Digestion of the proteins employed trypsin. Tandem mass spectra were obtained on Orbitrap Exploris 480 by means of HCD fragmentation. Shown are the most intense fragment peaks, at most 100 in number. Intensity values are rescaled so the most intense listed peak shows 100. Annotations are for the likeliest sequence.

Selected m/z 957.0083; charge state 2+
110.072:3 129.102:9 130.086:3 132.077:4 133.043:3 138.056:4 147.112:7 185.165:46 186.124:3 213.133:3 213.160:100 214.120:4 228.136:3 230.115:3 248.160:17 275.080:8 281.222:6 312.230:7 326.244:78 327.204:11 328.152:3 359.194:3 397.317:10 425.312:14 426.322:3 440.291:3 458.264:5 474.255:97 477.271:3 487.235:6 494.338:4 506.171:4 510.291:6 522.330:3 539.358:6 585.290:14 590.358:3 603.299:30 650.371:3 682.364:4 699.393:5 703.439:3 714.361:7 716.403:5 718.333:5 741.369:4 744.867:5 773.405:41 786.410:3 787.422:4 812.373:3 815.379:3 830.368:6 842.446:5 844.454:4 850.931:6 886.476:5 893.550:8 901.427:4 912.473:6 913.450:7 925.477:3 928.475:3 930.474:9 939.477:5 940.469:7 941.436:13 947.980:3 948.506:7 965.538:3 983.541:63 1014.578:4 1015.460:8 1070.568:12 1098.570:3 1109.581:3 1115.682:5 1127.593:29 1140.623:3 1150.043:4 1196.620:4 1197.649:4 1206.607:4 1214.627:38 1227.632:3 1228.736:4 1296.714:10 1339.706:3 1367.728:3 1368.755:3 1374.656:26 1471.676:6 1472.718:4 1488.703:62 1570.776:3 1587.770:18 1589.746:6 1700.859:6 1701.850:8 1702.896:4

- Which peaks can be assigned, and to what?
  y1 +K = 147.11; y2 +T = 248.16; y4 +PE = 474.26; y5 +E = 603.30; y7 +GL = 773.41; y9 +PI = 983.54; y10 +S = 1070.57; y11 +G = 1127.59; y12 +S = 1214.63; y13 +C[+57.0215] = 1374.66; y14 +N = 1488.70; y15 +V = 1587.77; y16 +L = 1700.86; y16++ = 850.93; b2 +IV = 213.16; b3 +L = 326.24; b4 +V = 425.31; b5 +N = 539.36; b6 +C[+57.0215] = 699.39; b7 +S = 786.41; b9 +GS = 930.47; y1-H2O = 129.10; y1-NH3 = 130.09; y3-H2O = 359.19; y5-H2O = 585.29; y9-H2O = 965.54; y11-H2O = 1109.58; y12-H2O = 1196.62; y14-NH3 = 1471.68; b5-NH3 = 522.33; b6-NH3 = 682.36; b9-NH3 = 913.45; a2 = 185.17; a4 = 397.32; int(VN-CO) = 186.12; int(VN) = 214.12; int(NC[+57.0215]) = 275.08; int(VLV) = 312.23; int(LVN) = 327.20; int(PET) = 328.15; int(LVNC[+57.0215]) = 487.24; int(PIGLE) = 510.29; Imm-C(cam) = 133.04; y16 isotope = 1701.85

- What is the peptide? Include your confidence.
  IVLVNC[+57.0215]SGSPIGLEPETK
Est. probability: 99%
Also possible: nothing close

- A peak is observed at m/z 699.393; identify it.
  m/z 699.393, ion b6, the first 6 residues (IVLVNC), charge 1+.